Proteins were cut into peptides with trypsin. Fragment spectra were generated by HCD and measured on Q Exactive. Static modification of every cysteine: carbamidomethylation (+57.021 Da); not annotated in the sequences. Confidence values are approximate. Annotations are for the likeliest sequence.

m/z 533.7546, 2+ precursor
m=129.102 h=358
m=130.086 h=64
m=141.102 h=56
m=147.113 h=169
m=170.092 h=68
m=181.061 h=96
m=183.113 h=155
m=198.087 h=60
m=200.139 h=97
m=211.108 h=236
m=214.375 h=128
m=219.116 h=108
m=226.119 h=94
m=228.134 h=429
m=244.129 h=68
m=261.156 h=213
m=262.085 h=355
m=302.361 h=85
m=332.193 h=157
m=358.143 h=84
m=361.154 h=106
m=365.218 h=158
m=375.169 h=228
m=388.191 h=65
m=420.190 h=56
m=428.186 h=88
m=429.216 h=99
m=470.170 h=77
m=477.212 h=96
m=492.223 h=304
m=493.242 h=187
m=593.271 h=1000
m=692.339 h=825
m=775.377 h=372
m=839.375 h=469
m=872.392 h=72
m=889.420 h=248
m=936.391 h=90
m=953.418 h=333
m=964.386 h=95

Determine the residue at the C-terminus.
Lysine [K].

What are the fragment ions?
147.113 [y1], 261.156 [y2], 332.193 [y3], 492.223 [y4], 593.271 [y5], 692.339 [y6], 839.375 [y7], 420.190 [y7^2], 953.418 [y8], 477.212 [y8^2], 228.134 [b2], 375.169 [b3], 129.102 [y1-18], 130.086 [y1-17], 244.129 [y2-17], 775.377 [y7-64], 388.191 [y7-64^2], 889.420 [y8-64], 936.391 [y8-17], 211.108 [b2-17], 358.143 [b3-17], 200.139 [a2], 262.085 [NM(+15.99) internal], 361.154 [NM(+15.99)V internal]

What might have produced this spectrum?
INM(+15.99)VTCANK
Assignment confidence: 0.99
Other possibilities: none close

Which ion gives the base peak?
m/z 593.271 is assigned as y5, that is, the last 5 residues (TCANK), charge 1+.

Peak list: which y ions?
y1, y2, y3, y4, y5, y6, y7 and y8.